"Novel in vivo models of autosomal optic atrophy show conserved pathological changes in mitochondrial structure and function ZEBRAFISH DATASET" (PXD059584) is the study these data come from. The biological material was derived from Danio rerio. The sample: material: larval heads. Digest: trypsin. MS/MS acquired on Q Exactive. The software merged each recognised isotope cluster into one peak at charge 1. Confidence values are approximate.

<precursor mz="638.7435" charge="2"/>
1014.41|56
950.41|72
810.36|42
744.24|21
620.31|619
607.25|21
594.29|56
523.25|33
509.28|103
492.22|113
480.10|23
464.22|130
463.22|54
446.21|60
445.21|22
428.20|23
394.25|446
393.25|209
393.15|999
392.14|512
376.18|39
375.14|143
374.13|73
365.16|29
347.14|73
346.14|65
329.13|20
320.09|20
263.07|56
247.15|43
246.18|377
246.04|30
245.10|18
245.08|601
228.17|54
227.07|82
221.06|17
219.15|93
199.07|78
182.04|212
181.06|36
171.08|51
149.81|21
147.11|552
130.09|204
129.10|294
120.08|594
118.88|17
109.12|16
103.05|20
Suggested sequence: DM[Oxidation]GM[Oxidation]TDAFNDK (0.99)
Chemical formula: C50H77N13O22S2
Monoisotopic mass: 1275.4748 Da
Precursor mass error: -1.8 ppm
Bond coverage: 7 of 10
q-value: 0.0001
Protein: Alpha-1-antitrypsin precursor (serpina1, Q5SPJ4)
Precursor neutral mass: 1275.472 Da
Residues whose order the peaks leave open: D1-M2, T5-D6, N9-D10
Matched peaks:
- Imm-F, 120.08
- y1, 147.11
- y1-H2O, 129.10
- y1-NH3, 130.09
- b2-CH4SO, 199.07
- b2, 263.07
- y9, 1014.41
- y5, 594.29
- y7, 810.36
- y3, 376.18
- y4, 523.25
- b3, 320.09